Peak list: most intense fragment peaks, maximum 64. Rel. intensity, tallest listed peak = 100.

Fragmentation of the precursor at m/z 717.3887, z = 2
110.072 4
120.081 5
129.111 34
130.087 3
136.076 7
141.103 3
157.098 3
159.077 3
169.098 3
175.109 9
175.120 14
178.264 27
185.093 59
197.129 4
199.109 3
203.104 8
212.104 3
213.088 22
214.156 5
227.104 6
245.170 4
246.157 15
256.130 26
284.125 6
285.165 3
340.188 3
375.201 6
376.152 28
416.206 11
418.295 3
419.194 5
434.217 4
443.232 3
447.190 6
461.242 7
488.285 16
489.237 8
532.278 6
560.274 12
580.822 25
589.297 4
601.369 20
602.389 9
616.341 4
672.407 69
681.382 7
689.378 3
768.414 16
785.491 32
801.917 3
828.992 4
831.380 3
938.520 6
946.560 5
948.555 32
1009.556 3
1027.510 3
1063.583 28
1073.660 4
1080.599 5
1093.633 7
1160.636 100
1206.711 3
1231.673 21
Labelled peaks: 175.120 y1, 246.157 y2, 375.201 y3, 488.285 y4, 601.369 y5, 672.407 y6, 785.491 y7, 948.555 y8, 1063.583 y9, 1160.636 y10, 580.822 y10++, 1231.673 y11, 616.341 y11++, 203.104 b2, 185.093 b2-H2O, 256.130 b3-H2O, 175.109 a2, 141.103 int AP-CO, 169.098 int AP, 213.088 int PD, 284.125 int APD, 376.152 int PDY, 447.190 int APDY, 489.237 int PDYI, 560.274 int PDYIA, 136.076 immonium Y
Best match: TTAPDYIAILEAR
Probability correct: 0.99
Modified residues: none
Precursor error: +4.6 ppm
Share of listed intensity explained: 71%
Backbone bonds with an ion: 11 of 12
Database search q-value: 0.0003
Protein match: Indoleacetamide hydrolase (RHE_PE00322, Q2K0W3)
Organism: Rhizobium etli
Neutral mass: 1432.763 Da
Stretches of unproven order: none

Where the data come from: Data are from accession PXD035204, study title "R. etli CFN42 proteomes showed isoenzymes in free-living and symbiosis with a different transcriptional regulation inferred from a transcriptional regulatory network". Sample origin: Rhizobium etli CFN 42. The sample was digested using trypsin. MS/MS on LTQ, fragmentation by HCD.